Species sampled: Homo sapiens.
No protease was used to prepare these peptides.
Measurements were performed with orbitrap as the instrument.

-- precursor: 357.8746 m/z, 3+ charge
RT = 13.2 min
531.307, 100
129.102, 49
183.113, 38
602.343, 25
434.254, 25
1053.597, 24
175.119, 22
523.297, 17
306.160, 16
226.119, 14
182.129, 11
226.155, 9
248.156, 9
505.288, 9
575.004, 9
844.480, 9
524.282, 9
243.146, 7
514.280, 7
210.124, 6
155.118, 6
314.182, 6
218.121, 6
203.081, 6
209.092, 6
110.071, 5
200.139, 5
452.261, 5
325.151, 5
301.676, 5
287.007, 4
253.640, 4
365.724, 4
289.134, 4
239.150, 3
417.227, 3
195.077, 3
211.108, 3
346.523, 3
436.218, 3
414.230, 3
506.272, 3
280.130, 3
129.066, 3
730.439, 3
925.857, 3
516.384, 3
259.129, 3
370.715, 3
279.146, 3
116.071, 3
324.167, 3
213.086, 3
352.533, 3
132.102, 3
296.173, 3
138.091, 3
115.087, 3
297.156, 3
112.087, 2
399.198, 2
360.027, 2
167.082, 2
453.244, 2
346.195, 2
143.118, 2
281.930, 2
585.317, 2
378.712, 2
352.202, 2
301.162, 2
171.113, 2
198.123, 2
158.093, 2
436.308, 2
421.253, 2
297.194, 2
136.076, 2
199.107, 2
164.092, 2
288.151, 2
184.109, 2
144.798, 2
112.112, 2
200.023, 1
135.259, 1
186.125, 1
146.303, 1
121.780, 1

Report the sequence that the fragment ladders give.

At charge 3+, a precursor m/z of 357.8746 gives a neutral mass of 1070.602 Da.

y ladder as read from the C-terminus, with water plus a proton (19.018) as the base:
y1 175.119: +156.101 = R
y2 306.160: +131.041 = M
y3 434.254: +128.094 = K
y4 531.307: +97.053 = P
y5 602.343: +71.036 = A
y6 730.439: +128.096 = K
y7 844.480: +114.041 = N
Between the last y ion and the whole peptide (MH+): 227.13 = a gap, perhaps A + R, or L/I + N, or Q + V

Sequence with mass gaps: {227.13}NKAPKMR.

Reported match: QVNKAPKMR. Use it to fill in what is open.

227.13: QV, 227.127 by calculation
Whole peptide: calculated 1070.602 Da, measured 1070.602.

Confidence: near certain, 99%
Interpreted peaks: y(4) = 531.31, y(5) = 602.34, y(3) = 434.25, y(1) = 175.12, b(5)-H2O = 523.30, y(2) = 306.16, int. PK = 226.16, y(7) = 844.48, b(5)-NH3 = 524.28, int. NK = 243.15, y(4)-NH3 = 514.28, b(2)-H2O = 210.12, a(3) = 314.18, a(2) = 200.14, b(4)-H2O = 452.26, b(3)-NH3 = 325.15, y(5)++ = 301.68, y(6)++ = 365.72, y(2)-NH3 = 289.13, y(3)-NH3 = 417.23, b(2)-NH3 = 211.11, y(7)-NH3++ = 414.23, y(6) = 730.44, b(3)-H2O = 324.17, Imm-R-NH3 = 112.09, b(4)-NH3 = 453.24, y(5)-NH3 = 585.32, precursor-NH3+++ = 352.20, y(1)-NH3 = 158.09, int. KAP = 297.19, y(2)-H2O = 288.15